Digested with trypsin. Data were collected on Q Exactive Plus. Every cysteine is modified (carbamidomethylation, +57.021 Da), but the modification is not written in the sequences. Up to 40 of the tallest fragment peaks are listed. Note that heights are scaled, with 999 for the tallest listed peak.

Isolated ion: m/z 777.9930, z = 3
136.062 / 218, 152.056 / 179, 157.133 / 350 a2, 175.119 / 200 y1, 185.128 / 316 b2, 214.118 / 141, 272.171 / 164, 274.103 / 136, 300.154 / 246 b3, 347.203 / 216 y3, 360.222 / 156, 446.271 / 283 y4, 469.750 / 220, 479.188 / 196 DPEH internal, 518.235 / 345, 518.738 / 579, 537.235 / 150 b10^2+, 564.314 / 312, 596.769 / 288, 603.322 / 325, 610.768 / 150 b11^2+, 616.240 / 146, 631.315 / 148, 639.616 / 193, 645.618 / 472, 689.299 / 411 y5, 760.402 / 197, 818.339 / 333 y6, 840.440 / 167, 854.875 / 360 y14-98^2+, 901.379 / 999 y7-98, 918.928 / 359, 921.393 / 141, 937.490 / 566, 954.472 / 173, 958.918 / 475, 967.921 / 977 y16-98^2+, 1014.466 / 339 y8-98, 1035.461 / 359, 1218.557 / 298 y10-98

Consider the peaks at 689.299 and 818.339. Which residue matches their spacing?
It works out to 129.040, which fits glutamate (E) (residue mass 129.043).

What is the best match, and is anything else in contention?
{"IADPEHDHTGFLT[Phospho]EY[Phospho]VATR": "99%"}